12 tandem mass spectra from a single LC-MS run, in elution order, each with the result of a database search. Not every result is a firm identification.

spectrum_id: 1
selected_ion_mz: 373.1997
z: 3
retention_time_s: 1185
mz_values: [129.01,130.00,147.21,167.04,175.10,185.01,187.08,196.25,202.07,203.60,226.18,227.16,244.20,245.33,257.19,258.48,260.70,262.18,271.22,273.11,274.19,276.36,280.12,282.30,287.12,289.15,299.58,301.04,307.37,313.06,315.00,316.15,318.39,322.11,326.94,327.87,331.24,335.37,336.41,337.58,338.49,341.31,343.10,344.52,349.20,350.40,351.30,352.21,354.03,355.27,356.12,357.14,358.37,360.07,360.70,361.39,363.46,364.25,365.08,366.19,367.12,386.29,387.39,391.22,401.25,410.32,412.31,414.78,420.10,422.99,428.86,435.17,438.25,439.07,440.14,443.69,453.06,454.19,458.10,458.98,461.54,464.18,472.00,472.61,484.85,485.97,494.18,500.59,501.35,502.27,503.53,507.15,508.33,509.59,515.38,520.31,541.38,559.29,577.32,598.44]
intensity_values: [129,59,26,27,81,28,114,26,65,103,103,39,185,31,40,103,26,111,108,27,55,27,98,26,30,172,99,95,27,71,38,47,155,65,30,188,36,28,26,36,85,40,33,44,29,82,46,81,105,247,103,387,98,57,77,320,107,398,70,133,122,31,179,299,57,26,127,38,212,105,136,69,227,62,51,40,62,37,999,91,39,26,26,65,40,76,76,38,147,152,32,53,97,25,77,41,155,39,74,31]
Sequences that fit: unassigned

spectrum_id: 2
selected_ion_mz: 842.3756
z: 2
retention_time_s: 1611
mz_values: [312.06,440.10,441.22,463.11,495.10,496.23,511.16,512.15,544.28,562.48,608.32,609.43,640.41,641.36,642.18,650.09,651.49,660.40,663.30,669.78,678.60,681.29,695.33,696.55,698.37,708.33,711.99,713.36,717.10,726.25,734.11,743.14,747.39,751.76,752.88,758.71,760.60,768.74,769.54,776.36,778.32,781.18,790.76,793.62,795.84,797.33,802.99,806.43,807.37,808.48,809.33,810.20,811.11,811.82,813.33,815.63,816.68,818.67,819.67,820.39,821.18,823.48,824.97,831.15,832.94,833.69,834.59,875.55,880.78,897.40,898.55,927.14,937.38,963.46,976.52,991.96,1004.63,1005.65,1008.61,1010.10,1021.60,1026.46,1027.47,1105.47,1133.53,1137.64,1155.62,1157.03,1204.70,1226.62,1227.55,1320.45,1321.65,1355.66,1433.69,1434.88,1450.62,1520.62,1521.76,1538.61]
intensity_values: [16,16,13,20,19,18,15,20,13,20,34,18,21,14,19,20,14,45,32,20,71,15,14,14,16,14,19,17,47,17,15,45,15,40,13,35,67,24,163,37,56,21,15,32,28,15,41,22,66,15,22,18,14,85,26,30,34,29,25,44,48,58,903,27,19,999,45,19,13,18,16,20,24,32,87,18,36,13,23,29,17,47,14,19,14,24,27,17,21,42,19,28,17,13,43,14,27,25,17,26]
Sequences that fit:
1. QAEEAEEQANTNLSK with a sodium ion in place of a proton (+21.982 Da) (unlocalised) | probable
Peaks accounted for:
- 463.11: b4-NH3
- 562.48: y5
- 663.30: b6-NH3
- 769.54: y14-H2O(2+)
- 778.32: y14(2+)
- 809.33: b7
- 833.69: precursor-H2O(2+)
- 937.38: b8
- 1004.63: y9
- 1005.65: y9+i
- 1204.70: y11
- 1320.45: b12-NH3
- 1433.69: b13-NH3
- 1434.88: b13-NH3+i
- 1450.62: b13
- 1520.62: b14-NH3
- 1521.76: b14-NH3+i
- 1538.61: y14-NH3

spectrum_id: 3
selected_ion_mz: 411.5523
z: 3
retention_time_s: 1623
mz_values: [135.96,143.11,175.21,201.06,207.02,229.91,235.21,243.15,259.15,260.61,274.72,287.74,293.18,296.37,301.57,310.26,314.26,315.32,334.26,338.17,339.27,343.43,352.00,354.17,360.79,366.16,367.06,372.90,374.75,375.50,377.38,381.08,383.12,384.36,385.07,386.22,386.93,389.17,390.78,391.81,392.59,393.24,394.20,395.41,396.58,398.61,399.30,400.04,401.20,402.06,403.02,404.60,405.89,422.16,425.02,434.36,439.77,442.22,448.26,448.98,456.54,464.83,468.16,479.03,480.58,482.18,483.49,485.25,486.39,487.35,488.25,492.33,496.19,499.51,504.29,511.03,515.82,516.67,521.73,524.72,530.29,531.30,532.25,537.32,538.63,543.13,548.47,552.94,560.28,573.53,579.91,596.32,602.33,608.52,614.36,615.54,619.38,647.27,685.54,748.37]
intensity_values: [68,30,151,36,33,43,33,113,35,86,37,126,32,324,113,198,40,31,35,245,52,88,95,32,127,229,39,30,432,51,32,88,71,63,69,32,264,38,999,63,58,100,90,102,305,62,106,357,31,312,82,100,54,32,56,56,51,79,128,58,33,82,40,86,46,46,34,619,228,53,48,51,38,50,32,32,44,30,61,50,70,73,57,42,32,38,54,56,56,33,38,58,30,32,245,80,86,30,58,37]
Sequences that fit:
1. KK[Carbamidomethyl]AYAEFYR | uncertain
2. [Carbamidomethyl]-KKAYAEFYR | outside chance
3. K[Carbamidomethyl]KAYAEFYR | outside chance
Same sequence; the site is what is uncertain.
Peaks accounted for for the first candidate:
- 175.21: y1
- 243.15: y3(2+)
- 296.37: b2-H2O
- 310.26: b5(2+)
- 314.26: b2
- 338.17: y2
- 343.43: y5(2+)
- 374.75: b6(2+)
- 448.26: b7(2+)
- 485.25: y3
- 486.39: y3+i
- 614.36: y4
- 615.54: y4+i
- 619.38: b5
- 748.37: b6

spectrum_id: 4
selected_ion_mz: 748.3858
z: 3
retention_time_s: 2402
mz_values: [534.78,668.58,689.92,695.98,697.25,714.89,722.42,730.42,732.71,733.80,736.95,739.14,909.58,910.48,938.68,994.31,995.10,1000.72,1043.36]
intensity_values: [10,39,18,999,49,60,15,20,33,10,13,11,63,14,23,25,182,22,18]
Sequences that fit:
1. TGPP[Oxidation]GPSGIAGPP[Oxidation]GPP[Oxidation]GAAGKEGIR | outside chance
Peaks accounted for:
- 668.58: y14(2+)
- 695.98: y23(3+)
- 697.25: y15(2+)
- 714.89: y24(3+)
- 730.42: y7
- 732.71: y16(2+)
- 909.58: y20(2+)

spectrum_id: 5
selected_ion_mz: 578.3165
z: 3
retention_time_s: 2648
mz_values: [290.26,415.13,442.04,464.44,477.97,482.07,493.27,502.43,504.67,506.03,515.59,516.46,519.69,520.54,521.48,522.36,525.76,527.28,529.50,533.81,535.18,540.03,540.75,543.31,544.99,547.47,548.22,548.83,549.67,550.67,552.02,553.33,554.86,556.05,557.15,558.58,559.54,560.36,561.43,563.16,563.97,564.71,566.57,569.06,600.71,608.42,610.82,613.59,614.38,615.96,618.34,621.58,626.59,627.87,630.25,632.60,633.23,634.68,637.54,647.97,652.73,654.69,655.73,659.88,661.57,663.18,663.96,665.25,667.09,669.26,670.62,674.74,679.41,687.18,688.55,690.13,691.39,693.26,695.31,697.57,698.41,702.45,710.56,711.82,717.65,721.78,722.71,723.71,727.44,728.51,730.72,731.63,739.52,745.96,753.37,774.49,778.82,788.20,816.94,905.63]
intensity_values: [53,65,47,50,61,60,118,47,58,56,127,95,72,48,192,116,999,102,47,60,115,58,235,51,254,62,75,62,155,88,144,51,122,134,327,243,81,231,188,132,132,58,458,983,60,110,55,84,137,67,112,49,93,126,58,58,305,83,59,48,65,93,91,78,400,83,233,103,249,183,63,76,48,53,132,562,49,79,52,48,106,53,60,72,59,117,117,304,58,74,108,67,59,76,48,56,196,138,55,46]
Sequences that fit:
1. TGPVGPAGLAGKP[Oxidation]GPDGLR | favoured
2. TGPVGP[Oxidation]AGLAGKPGPDGLR | outside chance
Same sequence; the site is what is uncertain.
Peaks accounted for for the first candidate:
- 525.76: y17(3+)
- 557.15: y5
- 560.36: b13(2+)
- 614.38: y6
- 661.57: y14(2+)
- 690.13: y15(2+)
- 723.71: b17(2+)
- 727.44: y7
- 788.20: y17(2+)

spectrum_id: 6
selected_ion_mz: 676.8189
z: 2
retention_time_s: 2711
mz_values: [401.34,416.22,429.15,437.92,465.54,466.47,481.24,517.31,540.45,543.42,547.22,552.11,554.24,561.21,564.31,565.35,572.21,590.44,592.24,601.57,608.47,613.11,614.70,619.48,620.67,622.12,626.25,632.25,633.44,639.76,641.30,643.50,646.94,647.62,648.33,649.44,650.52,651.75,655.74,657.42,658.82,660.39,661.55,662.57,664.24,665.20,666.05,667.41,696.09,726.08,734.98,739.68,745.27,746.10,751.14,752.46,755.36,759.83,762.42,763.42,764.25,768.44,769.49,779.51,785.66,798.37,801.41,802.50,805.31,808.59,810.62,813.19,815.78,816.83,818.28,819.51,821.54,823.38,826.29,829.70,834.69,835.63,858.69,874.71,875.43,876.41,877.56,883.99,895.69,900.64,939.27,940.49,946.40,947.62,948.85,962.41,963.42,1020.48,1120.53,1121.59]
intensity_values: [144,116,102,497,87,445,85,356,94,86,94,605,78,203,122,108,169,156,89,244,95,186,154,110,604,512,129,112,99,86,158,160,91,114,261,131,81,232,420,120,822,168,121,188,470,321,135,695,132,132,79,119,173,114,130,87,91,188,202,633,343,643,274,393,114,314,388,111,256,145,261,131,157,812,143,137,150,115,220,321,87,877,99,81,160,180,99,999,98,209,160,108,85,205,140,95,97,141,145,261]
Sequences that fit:
1. AC[Carbamidomethyl]TGSLN[Deamidated]MTLQR | favoured
Peaks accounted for:
- 416.22: y3
- 517.31: y4
- 572.21: b6-H2O
- 648.33: y5
- 649.44: y5+i
- 763.42: y6
- 764.25: y6+i
- 818.28: b8-H2O
- 876.41: y7
- 877.56: y7+i
- 963.42: y8
- 1020.48: y9
- 1121.59: y10

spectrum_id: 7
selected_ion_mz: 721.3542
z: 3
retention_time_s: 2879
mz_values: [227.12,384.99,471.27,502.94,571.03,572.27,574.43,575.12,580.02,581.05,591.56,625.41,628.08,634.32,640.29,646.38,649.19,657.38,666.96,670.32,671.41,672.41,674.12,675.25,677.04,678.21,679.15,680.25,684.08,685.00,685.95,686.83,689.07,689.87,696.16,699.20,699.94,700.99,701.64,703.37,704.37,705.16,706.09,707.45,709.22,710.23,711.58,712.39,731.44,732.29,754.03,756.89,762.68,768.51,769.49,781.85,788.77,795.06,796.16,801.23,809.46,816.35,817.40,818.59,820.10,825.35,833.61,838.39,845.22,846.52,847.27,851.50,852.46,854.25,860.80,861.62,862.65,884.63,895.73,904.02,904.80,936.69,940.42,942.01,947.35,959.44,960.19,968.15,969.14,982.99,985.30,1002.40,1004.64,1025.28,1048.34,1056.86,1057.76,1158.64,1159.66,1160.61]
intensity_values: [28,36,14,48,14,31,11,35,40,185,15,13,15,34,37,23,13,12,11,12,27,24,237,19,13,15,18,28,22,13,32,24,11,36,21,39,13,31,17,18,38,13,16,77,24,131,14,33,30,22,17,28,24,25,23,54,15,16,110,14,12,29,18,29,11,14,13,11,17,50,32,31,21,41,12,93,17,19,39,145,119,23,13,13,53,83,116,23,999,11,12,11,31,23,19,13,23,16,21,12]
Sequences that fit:
1. LIEDTEDWRPRTGTTQ[Deamidated]SR | uncertain
2. LIEDTEDWRPR[Deamidated]TGTTQSR | outside chance
Same sequence; the site is what is uncertain.
Peaks accounted for for the first candidate:
- 227.12: b2
- 502.94: y9(2+)
- 572.27: b5
- 580.02: b9(2+)
- 581.05: y10(2+)
- 674.12: y11(2+)
- 731.44: y12(2+)
- 756.89: b12(2+)
- 796.16: y13(2+)
- 816.35: b7
- 817.40: b7+i
- 846.52: y14(2+)
- 904.02: y15(2+)
- 959.44: y16-H2O(2+)
- 1004.64: y9
- 1025.28: y17(2+)

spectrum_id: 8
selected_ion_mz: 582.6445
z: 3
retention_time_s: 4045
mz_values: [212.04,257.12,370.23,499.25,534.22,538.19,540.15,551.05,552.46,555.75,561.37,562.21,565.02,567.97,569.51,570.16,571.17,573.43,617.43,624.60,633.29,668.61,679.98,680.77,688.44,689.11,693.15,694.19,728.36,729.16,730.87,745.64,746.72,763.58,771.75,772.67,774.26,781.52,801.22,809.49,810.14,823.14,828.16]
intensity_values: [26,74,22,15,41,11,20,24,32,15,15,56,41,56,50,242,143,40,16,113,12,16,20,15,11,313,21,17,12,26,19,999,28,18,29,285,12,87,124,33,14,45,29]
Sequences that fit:
1. [Carbamidomethyl]-AQLEFNQIKAEIER | probable
Mass error: +0.5 ppm
Bond coverage: 5 of 13
Peaks accounted for:
- 257.12: b2
- 370.23: b3
- 551.05: y9(2+)
- 624.60: y10(2+)
- 679.98: y11-H2O(2+)
- 689.11: y11(2+)
- 745.64: y12(2+) or y6
- 809.49: y13(2+)

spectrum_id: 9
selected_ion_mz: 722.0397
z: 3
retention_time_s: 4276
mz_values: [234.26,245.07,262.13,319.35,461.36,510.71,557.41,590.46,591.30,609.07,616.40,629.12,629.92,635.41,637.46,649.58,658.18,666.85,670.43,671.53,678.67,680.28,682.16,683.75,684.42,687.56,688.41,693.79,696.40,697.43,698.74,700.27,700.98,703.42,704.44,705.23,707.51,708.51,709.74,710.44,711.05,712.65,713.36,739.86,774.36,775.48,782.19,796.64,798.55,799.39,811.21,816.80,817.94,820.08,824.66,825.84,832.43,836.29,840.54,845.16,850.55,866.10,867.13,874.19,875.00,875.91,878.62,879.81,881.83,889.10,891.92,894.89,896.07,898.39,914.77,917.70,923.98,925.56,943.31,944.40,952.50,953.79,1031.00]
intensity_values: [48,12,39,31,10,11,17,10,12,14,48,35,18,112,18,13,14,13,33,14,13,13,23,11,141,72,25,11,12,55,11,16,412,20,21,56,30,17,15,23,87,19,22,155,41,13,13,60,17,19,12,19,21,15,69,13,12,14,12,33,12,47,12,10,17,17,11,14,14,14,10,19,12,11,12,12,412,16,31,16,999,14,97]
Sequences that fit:
1. NFGPTGIGFGGLTQQVEK[Carbamidomethyl]KE | outside chance
2. NFGPTGIGFGGLTQQVEKK[Carbamidomethyl]E | outside chance
3. NFGPTGIGFGGLTQQVEKKE[Carbamidomethyl] | outside chance
Same sequence; the site is what is uncertain.
Peaks accounted for for the first candidate:
- 234.26: a2
- 262.13: b2
- 319.35: b3
- 616.40: y17(3+)
- 635.41: y18(3+)
- 670.43: b7-NH3
- 671.53: b7-NH3+i
- 684.42: y19(3+)
- 687.56: b7
- 688.41: b7+i
- 711.05: y12(2+)
- 739.86: y13(2+)
- 824.66: y15(2+)
- 866.10: y16-H2O(2+)
- 923.98: y17(2+)
- 943.31: y18-H2O(2+)

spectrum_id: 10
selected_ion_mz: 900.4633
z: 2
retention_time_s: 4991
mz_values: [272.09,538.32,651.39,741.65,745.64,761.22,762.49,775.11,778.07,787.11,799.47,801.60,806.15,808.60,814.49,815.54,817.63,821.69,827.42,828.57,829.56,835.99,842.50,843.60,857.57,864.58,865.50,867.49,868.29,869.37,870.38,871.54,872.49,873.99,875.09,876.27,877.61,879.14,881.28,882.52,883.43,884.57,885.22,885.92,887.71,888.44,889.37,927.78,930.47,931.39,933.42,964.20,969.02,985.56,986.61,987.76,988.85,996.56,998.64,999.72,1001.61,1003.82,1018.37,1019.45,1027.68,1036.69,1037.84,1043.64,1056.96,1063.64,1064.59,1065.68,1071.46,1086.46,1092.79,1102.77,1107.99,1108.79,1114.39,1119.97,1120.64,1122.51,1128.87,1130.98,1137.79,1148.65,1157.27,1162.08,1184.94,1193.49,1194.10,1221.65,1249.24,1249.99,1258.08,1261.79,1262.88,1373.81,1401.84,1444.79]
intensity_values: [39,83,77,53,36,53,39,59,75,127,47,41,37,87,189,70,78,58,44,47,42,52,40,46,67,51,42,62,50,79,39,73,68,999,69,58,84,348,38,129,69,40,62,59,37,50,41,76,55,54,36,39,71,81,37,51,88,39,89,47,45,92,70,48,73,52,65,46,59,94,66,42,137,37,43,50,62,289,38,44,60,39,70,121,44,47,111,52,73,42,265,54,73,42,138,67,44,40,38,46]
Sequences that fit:
1. IIQAGC[Carbamidomethyl]SAAIYLSERF via the M+1 peak | probable
Bond coverage: 7 of 15
Peaks accounted for:
- 538.32: y4
- 651.39: y5
- 787.11: y14(2+)
- 801.60: b8
- 808.60: b15-H2O(2+)
- 814.49: y6
- 815.54: y6+i
- 872.49: b9
- 985.56: b10
- 986.61: b10+i
- 998.64: y8
- 999.72: y8+i
- 1120.64: a11
- 1148.65: b11
- 1261.79: b12
- 1262.88: b12+i
- 1444.79: y13

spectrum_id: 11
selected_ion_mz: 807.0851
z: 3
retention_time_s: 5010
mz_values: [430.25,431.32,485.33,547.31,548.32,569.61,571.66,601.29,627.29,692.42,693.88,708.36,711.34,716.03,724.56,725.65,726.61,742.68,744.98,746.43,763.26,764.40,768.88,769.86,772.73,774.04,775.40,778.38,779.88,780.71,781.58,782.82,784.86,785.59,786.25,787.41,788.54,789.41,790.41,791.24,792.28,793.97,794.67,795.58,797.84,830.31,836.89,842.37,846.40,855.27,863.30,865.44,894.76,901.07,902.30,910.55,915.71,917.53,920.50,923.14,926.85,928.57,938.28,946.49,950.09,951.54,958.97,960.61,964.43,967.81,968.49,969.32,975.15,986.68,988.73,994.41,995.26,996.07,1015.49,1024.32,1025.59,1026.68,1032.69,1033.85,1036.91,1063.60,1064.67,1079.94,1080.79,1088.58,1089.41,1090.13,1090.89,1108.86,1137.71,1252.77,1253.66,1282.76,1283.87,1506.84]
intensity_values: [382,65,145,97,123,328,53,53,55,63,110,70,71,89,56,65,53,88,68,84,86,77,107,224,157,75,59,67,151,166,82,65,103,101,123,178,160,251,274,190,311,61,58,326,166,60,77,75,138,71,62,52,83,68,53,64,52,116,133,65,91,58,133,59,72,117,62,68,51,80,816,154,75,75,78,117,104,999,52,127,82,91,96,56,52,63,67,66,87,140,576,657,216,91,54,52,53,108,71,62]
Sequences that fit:
1. LKGADPEETILN[Deamidated]AFKVFDPEGK | probable
Mass error: +0.7 ppm
Bond coverage: 11 of 21
Peaks accounted for:
- 430.25: y4
- 431.32: y4+i
- 485.33: b5
- 569.61: y10(2+)
- 692.42: y6
- 711.34: b7
- 790.41: y14(2+)
- 938.28: b17(2+)
- 968.49: y17(2+)
- 1025.59: y18(2+)
- 1089.41: y20(2+)
- 1108.86: b20(2+)
- 1252.77: y11
- 1282.76: b12
- 1283.87: b12+i

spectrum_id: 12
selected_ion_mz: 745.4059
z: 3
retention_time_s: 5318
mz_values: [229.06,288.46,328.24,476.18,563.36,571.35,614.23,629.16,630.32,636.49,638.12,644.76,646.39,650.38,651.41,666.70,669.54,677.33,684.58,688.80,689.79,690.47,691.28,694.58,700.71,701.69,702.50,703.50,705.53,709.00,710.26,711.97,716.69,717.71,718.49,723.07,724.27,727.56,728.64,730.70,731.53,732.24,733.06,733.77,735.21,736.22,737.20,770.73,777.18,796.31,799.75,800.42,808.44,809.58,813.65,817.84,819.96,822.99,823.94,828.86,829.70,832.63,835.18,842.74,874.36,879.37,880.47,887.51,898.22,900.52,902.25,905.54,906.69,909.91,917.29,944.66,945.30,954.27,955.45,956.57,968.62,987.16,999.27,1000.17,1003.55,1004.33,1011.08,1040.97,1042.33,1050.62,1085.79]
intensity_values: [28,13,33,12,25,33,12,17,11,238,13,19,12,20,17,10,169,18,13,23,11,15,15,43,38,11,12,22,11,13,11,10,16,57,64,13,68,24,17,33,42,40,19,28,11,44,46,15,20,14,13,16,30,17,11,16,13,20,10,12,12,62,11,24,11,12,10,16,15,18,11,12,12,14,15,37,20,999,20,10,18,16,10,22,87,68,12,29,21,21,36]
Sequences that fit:
1. DIVPGDIVEVAVGDK[Carbamidomethyl]VPADIR | outside chance
2. DIVPGDIVEVAVGD[Carbamidomethyl]KVPADIR | outside chance
Same sequence; the site is what is uncertain.
Peaks accounted for for the first candidate:
- 229.06: b2
- 328.24: b3
- 571.35: y5
- 636.49: y18(3+)
- 669.54: y19(3+)
- 832.63: b16(2+)
- 954.27: y18(2+)
- 1003.55: y19(2+)

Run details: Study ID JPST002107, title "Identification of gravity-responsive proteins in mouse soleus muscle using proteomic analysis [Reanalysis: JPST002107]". Organism(s): Mus musculus. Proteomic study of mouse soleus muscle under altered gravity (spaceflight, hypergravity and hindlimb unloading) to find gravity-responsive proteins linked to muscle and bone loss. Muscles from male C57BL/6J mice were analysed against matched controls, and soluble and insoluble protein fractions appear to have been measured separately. Experimental condition: strain: C57BL/6J; material: soleus muscle; treatment: hypergravity. Proteins were subjected to digestion with trypsin. The peptides were measured on LTQ Orbitrap Elite. Fragments were measured at unit resolution, so match them within 0.5 m/z.